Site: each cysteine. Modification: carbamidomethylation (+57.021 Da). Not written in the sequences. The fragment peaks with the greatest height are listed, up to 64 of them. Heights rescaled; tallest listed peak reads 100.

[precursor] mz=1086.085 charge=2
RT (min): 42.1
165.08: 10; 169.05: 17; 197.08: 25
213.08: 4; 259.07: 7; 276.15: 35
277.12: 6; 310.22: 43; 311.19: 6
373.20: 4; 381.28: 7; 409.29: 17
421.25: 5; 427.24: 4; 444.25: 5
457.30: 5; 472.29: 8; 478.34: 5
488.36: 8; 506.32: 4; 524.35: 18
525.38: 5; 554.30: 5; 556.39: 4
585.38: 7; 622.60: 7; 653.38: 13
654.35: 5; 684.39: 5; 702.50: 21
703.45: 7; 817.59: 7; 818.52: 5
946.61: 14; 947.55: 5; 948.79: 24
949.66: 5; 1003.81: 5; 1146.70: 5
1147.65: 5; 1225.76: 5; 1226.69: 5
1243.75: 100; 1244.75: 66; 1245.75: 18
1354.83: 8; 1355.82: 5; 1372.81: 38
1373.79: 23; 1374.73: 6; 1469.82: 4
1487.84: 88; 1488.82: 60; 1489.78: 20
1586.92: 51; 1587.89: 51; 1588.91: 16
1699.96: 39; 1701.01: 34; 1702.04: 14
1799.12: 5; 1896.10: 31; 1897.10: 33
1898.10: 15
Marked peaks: y(4) 488.36, y(6) 702.50, y(7) 817.59, y(8) 946.61, y(10) 1146.70, y(11) 1243.75, y(11)(2+) 622.60, y(12) 1372.81, y(13) 1487.84, y(14) 1586.92, y(15) 1699.96, y(16) 1799.12, y(17) 1896.10, y(17)(2+) 948.79, b(2) 276.15, b(3) 373.20, b(4) 472.29, b(5) 585.38, b(6) 684.39, b(2)-NH3 259.07, a(4) 444.25, y(6) 13C 703.45, y(7) 13C 818.52, y(8) 13C 947.55, y(11) 13C 1244.75, y(12) 13C 1373.79, y(13) 13C 1488.82, y(14) 13C 1587.89, y(15) 13C 1701.01, y(17) 13C 1897.10
Possible sequences:
  FQPVLVDEPTVEDTISILR, probability 0.99
Modifications: none
Elemental formula: C98H159N23O32
Monoisotopic mass: 2170.1522 Da
Explained intensity: 70%
Bonds covered: 12 of 18
Neutral mass: 2170.155 Da
Stretches of unproven order: F1-Q2, T10-V11, T14-I15, S16-R19

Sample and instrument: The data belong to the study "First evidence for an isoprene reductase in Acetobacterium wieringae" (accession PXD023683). The sample: organism: enrichment culture (Acetobacterium wieringae and Comamonas sp.); material: cells; medium: H2/bicarbonate minimal medium; treatment: isoprene; time: 10 days. Protease used: trypsin. The instrument was Orbitrap Fusion Lumos, and the fragmentation method was HCD. Fragment tolerance: 0.5 m/z.